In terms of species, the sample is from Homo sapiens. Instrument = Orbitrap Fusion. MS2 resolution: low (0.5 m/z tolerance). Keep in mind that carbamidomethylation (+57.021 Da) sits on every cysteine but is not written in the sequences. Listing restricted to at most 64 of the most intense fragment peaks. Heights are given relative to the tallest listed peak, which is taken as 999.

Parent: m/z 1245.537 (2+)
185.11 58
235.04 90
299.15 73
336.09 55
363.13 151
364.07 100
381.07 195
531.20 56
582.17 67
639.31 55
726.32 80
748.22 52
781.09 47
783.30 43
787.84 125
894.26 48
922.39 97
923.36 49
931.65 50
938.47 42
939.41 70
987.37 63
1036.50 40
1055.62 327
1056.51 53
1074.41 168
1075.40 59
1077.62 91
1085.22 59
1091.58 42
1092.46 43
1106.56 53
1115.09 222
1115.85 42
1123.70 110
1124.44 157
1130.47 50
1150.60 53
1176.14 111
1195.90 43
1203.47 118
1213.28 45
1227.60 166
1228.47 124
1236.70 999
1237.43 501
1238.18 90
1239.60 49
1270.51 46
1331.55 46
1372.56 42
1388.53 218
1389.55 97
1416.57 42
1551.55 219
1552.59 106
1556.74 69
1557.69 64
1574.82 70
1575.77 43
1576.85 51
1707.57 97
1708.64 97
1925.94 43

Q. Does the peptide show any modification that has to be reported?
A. Yes, a heavy SILAC label on R24.

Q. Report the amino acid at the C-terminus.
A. R = arginine.

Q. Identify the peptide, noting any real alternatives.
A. QDHPSSMGVYGQESGGFSGPGENR[Label:13C(6)15N(4)]
Confidence in the match: very strong
Not ruled out: nothing close

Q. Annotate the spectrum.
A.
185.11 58 y1
235.04 90 ?
299.15 73 y2
336.09 55 ?
363.13 151 b3-H2O
364.07 100 ?
381.07 195 b3
531.20 56 ?
582.17 67 y5
639.31 55 y6
726.32 80 y7
748.22 52 ?
781.09 47 ?
783.30 43 b7
787.84 125 ?
894.26 48 ?
922.39 97 b9-NH3
923.36 49 b9-NH3 M+1
931.65 50 ?
938.47 42 ?
939.41 70 b9
987.37 63 y10
1036.50 40 ?
1055.62 327 y21^2
1056.51 53 ?
1074.41 168 y11
1075.40 59 y11 M+1
1077.62 91 ?
1085.22 59 b10-NH3
1091.58 42 ?
1092.46 43 ?
1106.56 53 ?
1115.09 222 y22-H2O^2
1115.85 42 ?
1123.70 110 ?
1124.44 157 y22^2
1130.47 50 ?
1150.60 53 ?
1176.14 111 ?
1195.90 43 ?
1203.47 118 y12
1213.28 45 ?
1227.60 166 ?
1228.47 124 ?
1236.70 999 p-H2O^2
1237.43 501 p-NH3^2
1238.18 90 ?
1239.60 49 ?
1270.51 46 b12-NH3
1331.55 46 y13
1372.56 42 ?
1388.53 218 y14
1389.55 97 y14 M+1
1416.57 42 b13
1551.55 219 y15
1552.59 106 y15 M+1
1556.74 69 ?
1557.69 64 ?
1574.82 70 ?
1575.77 43 ?
1576.85 51 ?
1707.57 97 y17
1708.64 97 y17 M+1
1925.94 43 ?

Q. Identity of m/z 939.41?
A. The peak at m/z 939.41 belongs to b9, i.e. the first 9 residues (QDHPSSMGV), charge 1+.